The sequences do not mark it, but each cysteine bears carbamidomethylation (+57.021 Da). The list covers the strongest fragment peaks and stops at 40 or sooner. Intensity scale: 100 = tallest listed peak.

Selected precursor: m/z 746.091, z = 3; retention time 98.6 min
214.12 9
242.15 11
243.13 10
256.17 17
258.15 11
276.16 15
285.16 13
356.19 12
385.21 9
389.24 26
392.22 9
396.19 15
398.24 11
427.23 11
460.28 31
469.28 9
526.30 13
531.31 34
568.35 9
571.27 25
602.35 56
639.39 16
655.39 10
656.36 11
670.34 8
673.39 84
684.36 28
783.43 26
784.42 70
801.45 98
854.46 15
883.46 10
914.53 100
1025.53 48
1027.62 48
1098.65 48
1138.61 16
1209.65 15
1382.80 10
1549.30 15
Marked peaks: 276.16 -> y2 +EK, 389.24 -> y3 +L, 460.28 -> y4 +A, 531.31 -> y5 +A, 602.35 -> y6 +A, 673.39 -> y7 +A, 801.45 -> y8 +Q, 914.53 -> y9 +I, 1027.62 -> y10 +L, 1098.65 -> y11 +A, 1382.80 -> y15, 256.17 -> b3 +AAI, 385.21 -> b4 +E, 571.27 -> b6 +EG, 684.36 -> b7 +I, 783.43 -> b8 +V, 854.46 -> b9 +A, 1025.53 -> b12 +GGG, 1138.61 -> b13 +L, 1209.65 -> b14 +A, 258.15 -> y2-H2O, 656.36 -> y7-NH3, 784.42 -> y8-NH3, 392.22 -> y8-H2O++, 214.12 -> AAA internal, 242.15 -> IQ internal, 243.13 -> IE internal, 285.16 -> VAGG internal
Sequence: AAIEEGIVAGGGLALIQAAAALEK (secure, 99%)
Modified residues: none
Theoretical neutral mass: 2235.2474 Da
Bond coverage: 17 of 23
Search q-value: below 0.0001
From protein: Chaperonin GroEL (groL, A0A0B7GQ81)
Location: 404-427
Observed mass: 2235.251 Da

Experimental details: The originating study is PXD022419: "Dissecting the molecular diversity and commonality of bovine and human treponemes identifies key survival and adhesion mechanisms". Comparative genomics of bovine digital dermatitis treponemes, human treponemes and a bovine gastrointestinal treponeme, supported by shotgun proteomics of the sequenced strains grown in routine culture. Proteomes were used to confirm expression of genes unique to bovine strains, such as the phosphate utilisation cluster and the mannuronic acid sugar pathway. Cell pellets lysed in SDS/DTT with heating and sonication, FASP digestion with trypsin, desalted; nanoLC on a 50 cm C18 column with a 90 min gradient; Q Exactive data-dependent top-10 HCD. Sample conditions: organism: Treponema phagedenis; material: cell pellet. The protein sample was treated with trypsin for digestion. Data were collected on Q Exactive.